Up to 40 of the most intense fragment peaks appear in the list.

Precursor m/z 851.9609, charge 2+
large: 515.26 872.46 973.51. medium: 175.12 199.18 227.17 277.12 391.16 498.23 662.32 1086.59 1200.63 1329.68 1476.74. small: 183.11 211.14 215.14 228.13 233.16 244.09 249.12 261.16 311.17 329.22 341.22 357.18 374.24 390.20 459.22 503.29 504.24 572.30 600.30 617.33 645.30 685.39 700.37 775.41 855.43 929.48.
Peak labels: y1 (175.12); a2 (199.18); internal PL (211.14); internal LT (215.14); b2 (227.17); internal NL (228.13); internal LF-28 (233.16); internal EN (244.09); internal FE-28 (249.12); internal LF (261.16); internal FE (277.12); internal ENL (357.18); b3 (374.24); internal LFE (390.20); internal FEN (391.16); y4-17 (498.23); b4 (503.29); y4 (515.26); b5-17 (600.30); b5 (617.33); y5-17 (645.30); y5 (662.32); y6 (775.41); y7-17 (855.43); y7 (872.46); y8 (973.51); y9 (1086.59); y10 (1200.63); y11 (1329.68); y12 (1476.74)
Leading candidate: ILFENLTPLFPNER
Match confidence: 0.99
Other candidates: nothing close
Chemical formula: C80H123N19O22
Theoretical neutral mass: 1701.9090 Da
Share of listed intensity explained: 90%
Bond coverage: 10 of 13
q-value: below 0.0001
Protein: Transcription termination factor Rho (rho, Q9HTV1)
Residues: 131-144
Organism: Pseudomonas aeruginosa
Neutral mass: 1701.907 Da
Order not fixed by the main ion series: P11-E13

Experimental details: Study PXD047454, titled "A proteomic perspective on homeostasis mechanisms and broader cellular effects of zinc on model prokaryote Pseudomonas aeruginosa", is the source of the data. Species: Pseudomonas aeruginosa PAO1. Experimental condition: material: cells; medium: M9 minimal medium; time: 16 h (mid-log phase). The peptides come from proteins digested with trypsin. Measurements were performed with Q Exactive as the instrument.